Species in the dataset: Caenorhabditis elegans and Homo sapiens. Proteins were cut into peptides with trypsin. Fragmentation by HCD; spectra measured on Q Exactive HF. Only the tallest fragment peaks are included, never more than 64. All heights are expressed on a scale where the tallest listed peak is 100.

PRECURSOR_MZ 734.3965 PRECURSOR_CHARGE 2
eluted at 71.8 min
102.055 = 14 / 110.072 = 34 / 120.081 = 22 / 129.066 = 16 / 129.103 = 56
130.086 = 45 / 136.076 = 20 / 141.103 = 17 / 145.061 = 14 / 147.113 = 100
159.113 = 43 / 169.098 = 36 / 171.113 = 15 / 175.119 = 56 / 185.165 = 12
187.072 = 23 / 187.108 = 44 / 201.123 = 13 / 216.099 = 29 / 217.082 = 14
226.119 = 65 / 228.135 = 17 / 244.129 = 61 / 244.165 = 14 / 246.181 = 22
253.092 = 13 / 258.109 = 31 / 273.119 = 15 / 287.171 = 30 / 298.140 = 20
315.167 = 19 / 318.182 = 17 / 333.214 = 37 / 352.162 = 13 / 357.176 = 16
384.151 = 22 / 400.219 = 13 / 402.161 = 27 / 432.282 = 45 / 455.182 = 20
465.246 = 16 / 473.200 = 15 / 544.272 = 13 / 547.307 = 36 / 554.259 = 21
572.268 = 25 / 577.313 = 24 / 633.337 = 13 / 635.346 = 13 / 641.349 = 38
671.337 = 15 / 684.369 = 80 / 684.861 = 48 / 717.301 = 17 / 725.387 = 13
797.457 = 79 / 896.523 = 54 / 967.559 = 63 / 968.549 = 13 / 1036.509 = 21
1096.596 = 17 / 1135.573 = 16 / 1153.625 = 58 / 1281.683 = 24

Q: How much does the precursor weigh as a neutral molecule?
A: Taking the proton mass 1.00728 off the m/z and then multiplying by 2 gives 1466.778 Da.

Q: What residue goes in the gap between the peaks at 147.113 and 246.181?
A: The gap is 99.068, which matches valine (V), residue mass 99.068.

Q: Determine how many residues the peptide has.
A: Its length is 15 residues.

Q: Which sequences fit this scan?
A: {"VSGAGEAVIHDVSVK": 0.99}

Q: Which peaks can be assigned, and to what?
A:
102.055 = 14 [imm(E)] / 110.072 = 34 [imm(H)] / 120.081 = 22 [unassigned] / 129.066 = 16 [int GA] / 129.103 = 56 [y1-H2O]
130.086 = 45 [y1-NH3] / 136.076 = 20 [unassigned] / 141.103 = 17 [unassigned] / 145.061 = 14 [int SG] / 147.113 = 100 [y1]
159.113 = 43 [a2] / 169.098 = 36 [b2-H2O] / 171.113 = 15 [int AV] / 175.119 = 56 [unassigned] / 185.165 = 12 [unassigned]
187.072 = 23 [int GE] / 187.108 = 44 [b2] / 201.123 = 13 [unassigned] / 216.099 = 29 [int SGA] / 217.082 = 14 [unassigned]
226.119 = 65 [b3-H2O] / 228.135 = 17 [unassigned] / 244.129 = 61 [b3] / 244.165 = 14 [unassigned] / 246.181 = 22 [y2]
253.092 = 13 [int HD] / 258.109 = 31 [int AGE] / 273.119 = 15 [int SGAG] / 287.171 = 30 [a4] / 298.140 = 20 [unassigned]
315.167 = 19 [b4] / 318.182 = 17 [unassigned] / 333.214 = 37 [y3] / 352.162 = 13 [int HDV] / 357.176 = 16 [int GEAV]
384.151 = 22 [unassigned] / 400.219 = 13 [unassigned] / 402.161 = 27 [unassigned] / 432.282 = 45 [y4] / 455.182 = 20 [unassigned]
465.246 = 16 [int VIHD] / 473.200 = 15 [unassigned] / 544.272 = 13 [a7] / 547.307 = 36 [y5] / 554.259 = 21 [b7-H2O]
572.268 = 25 [b7] / 577.313 = 24 [y11++] / 633.337 = 13 [unassigned] / 635.346 = 13 [unassigned] / 641.349 = 38 [y13++]
671.337 = 15 [b8] / 684.369 = 80 [y6] / 684.861 = 48 [y14++] / 717.301 = 17 [unassigned] / 725.387 = 13 [precursor-H2O++]
797.457 = 79 [y7] / 896.523 = 54 [y8] / 967.559 = 63 [y9] / 968.549 = 13 [unassigned] / 1036.509 = 21 [b11]
1096.596 = 17 [y10] / 1135.573 = 16 [b12] / 1153.625 = 58 [y11] / 1281.683 = 24 [y13]